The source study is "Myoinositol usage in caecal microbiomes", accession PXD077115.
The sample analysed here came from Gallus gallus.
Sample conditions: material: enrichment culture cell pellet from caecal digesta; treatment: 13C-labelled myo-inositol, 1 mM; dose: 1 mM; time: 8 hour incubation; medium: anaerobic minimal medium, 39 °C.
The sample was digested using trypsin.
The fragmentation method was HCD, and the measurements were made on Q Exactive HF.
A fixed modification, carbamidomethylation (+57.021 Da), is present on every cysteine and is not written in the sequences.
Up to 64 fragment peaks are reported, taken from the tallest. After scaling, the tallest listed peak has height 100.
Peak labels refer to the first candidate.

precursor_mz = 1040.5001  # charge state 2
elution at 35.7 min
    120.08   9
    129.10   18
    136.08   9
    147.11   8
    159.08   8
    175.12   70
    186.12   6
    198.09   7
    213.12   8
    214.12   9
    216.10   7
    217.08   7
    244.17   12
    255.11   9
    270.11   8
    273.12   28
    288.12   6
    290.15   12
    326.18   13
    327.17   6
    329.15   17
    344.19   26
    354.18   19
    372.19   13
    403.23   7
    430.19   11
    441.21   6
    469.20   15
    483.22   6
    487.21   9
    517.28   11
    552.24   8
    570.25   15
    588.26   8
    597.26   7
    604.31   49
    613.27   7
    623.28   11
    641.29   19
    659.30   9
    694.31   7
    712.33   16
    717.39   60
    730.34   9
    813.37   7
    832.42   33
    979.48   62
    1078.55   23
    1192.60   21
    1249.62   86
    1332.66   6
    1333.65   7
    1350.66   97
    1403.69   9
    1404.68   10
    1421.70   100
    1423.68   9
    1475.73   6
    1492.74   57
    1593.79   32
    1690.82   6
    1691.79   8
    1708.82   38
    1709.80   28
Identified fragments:
  120.08 imm(F)
  159.08 b2
  175.12 y1
  186.12 internal-NV-CO
  198.09 b3-H2O
  214.12 internal-NV
  216.10 b3
  217.08 internal-DT
  255.11 b4-H2O
  270.11 internal-DTA-H2O
  273.12 b4
  288.12 internal-DTA
  290.15 y2
  329.15 internal-GGVD
  344.19 a5
  354.18 b5-H2O
  372.19 b5
  403.23 y3
  430.19 internal-DISN
  469.20 b6-H2O
  487.21 b6
  517.28 y4
  570.25 b7-H2O
  588.26 b7
  604.31 y5
  641.29 b8-H2O
  659.30 b8
  712.33 b9-H2O
  717.39 y6
  730.34 b9
  813.37 b10-H2O
  832.42 y7
  979.48 y8
  1078.55 y9
  1192.60 y10
  1249.62 y11
  1332.66 y12-H2O
  1333.65 y12-NH3
  1350.66 y12
  1403.69 y13-H2O
  1404.68 y13-NH3
  1421.70 y13
  1492.74 y14
  1593.79 y15
  1690.82 y16-H2O
  1691.79 y16-NH3
  1708.82 y16
Plausible peptides:
  GTGGVDTAATGNVFDISNLDR | 99%
PTMs: none | Theoretical neutral mass: 2078.9869 Da | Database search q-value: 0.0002 | Source protein: Creatine kinase U-type, mitochondrial (CKMT1B, F1NXR0) | Protein's organism: Gallus gallus | Precursor neutral mass: 2078.986 Da